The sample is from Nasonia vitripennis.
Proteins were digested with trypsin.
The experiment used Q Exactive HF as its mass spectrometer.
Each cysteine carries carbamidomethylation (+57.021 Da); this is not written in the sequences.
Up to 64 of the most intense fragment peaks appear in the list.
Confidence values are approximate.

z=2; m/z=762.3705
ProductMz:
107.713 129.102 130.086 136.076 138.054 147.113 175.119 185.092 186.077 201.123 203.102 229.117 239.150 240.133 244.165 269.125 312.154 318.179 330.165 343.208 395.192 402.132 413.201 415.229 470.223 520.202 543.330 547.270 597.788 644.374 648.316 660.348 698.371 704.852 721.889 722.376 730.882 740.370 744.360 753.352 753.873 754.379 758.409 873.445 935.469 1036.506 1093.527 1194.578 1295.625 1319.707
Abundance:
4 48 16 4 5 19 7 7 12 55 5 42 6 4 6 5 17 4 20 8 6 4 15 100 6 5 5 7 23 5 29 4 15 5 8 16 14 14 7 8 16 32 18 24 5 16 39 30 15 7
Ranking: {"DLTTGYDNTKPGNK": "99%"}
Mods: none
Chemical formula: C64H102N18O25
Mass error: +0.1 ppm
Matched intensity: 73%
Backbone bonds with an ion: 12 of 13
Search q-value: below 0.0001
Species: Nasonia vitripennis
Assignments:
147.113 → y1
318.179 → y3
415.229 → y4
543.330 → y5
644.374 → y6
758.409 → y7
873.445 → y8
1036.506 → y9
1093.527 → y10
547.270 → y10^2
1194.578 → y11
597.788 → y11^2
1295.625 → y12
648.316 → y12^2
704.852 → y13^2
229.117 → b2
330.165 → b3
129.102 → y1-18
130.086 → y1-17
312.154 → b3-18
413.201 → b4-18
470.223 → b5-18
201.123 → a2
185.092 → int(TT-18)
203.102 → int(TT)
269.125 → int(PGN)
136.076 → immonium Y